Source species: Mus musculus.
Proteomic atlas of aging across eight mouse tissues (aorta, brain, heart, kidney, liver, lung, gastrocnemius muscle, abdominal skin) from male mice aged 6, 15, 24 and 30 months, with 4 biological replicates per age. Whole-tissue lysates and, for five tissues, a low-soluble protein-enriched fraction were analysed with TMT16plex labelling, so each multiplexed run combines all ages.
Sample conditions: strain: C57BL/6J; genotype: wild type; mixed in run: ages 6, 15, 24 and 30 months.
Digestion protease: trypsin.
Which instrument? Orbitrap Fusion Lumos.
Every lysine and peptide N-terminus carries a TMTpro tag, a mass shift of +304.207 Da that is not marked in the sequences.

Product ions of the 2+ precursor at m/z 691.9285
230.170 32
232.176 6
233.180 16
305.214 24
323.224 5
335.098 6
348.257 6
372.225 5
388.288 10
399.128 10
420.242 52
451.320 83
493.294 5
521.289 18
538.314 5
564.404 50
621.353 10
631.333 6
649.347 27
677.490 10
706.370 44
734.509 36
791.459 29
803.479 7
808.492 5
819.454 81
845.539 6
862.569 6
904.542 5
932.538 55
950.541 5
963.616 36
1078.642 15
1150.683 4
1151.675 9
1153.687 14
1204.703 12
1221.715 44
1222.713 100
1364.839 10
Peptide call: N(+0.98)TQGILK [near certain]
Modified residues: deamidation on N1
Chemical formula: C49[13C]14H109N11[15N]4O18
Error: -0.1 ppm
Explained intensity: 64%
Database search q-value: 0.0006
Precursor neutral mass: 1381.842 Da
Order not shown by the fragments: none
What each peak is:
451.320  y1
564.404  y2
677.490  y3
734.509  y4
862.569  y5
963.616  y6
420.242  b1
521.289  b2
649.347  b3
706.370  b4
819.454  b5
932.538  b6
845.539  y5-NH3
631.333  b3-H2O
493.294  a2
621.353  a3
791.459  a5
904.542  a6
305.214  intact tag